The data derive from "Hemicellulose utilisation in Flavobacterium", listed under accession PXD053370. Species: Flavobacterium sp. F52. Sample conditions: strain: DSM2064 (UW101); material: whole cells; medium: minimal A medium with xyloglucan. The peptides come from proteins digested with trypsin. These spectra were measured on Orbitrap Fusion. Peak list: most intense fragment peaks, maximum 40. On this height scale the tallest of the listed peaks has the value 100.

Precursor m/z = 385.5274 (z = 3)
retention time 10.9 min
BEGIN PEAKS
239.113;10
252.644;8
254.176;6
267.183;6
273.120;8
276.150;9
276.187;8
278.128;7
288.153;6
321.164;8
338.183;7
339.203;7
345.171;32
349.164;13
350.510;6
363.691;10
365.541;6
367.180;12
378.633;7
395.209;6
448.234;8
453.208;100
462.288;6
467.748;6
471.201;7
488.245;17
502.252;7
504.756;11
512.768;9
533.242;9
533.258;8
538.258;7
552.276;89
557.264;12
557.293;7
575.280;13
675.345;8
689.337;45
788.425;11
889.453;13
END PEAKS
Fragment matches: y3+ +YDR = 453.21 | y4+ +V = 552.28 | y5+ +H = 689.34 | y5++ = 345.17 | y7+ +TV = 889.45 | y2-NH3+ = 273.12 | y8-H2O++ = 504.76 | b4-H2O+ = 349.16 | b5-H2O+ = 448.23 | int. HT = 239.11 | int. HTV = 338.18
Likeliest peptide: AGHTVHVYDR - highly likely, 90%
Calculated monoisotopic mass: 1153.5629 Da; Mass error: -2.1 ppm; Bond coverage: 4 of 9; Observed mass: 1153.560 Da